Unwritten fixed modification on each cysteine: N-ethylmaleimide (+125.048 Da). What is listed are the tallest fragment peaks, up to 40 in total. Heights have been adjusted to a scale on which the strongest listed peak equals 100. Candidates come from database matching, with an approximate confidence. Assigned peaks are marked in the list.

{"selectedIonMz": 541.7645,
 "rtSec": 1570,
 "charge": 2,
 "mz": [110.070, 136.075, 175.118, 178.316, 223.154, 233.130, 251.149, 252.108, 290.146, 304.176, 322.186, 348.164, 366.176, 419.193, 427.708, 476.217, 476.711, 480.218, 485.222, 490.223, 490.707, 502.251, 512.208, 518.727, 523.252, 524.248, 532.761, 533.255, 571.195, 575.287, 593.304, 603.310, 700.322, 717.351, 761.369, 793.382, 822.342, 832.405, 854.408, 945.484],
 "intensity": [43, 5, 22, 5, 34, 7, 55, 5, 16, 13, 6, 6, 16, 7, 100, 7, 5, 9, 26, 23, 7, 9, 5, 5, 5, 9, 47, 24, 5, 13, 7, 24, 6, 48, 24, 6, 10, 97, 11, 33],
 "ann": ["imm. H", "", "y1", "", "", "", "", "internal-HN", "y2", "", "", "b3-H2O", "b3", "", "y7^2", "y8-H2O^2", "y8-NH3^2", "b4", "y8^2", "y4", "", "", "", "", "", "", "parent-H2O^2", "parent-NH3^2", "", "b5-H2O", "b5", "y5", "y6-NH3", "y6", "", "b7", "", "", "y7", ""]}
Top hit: LDHNLAEDR (0.99)
Modified residues: none | Calculated mass: 1081.5152 Da | Error: -0.7 ppm | Backbone bonds with an ion: 7 of 8 | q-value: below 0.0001 | Cleavage: one end was not made by the enzyme | Order taken from the database: A6-E7

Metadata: Species in the dataset: Yarrowia lipolytica and Rhodotorula toruloides. Digest: trypsin. The data were collected using HCD fragmentation.